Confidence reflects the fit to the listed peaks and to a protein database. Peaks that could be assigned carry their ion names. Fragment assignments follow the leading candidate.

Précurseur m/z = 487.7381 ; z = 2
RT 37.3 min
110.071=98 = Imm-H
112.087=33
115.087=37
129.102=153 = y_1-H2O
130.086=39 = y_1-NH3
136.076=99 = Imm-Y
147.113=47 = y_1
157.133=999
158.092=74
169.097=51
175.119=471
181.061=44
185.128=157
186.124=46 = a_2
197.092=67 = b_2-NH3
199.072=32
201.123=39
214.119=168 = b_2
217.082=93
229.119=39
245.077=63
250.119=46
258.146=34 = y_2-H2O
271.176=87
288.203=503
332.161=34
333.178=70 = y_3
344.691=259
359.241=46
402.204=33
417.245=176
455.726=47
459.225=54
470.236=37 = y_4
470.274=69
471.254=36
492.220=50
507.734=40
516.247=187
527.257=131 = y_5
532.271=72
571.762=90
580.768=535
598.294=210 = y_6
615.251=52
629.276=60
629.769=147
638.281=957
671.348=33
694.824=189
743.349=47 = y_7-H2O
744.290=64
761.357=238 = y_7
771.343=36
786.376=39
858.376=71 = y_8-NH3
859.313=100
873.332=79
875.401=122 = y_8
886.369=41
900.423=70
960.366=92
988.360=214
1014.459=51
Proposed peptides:
1) VNYAGHGEK (0.99)
Modifications: none
Precursor mass error: -0.1 ppm
Matched intensity: 20%
Bonds covered: 7 of 8
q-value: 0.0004
Observed mass: 973.462 Da
Order not fixed by the main ion series: G7-E8

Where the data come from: Protein cleavage by trypsin. These are HCD spectra acquired on Orbitrap Exploris 480.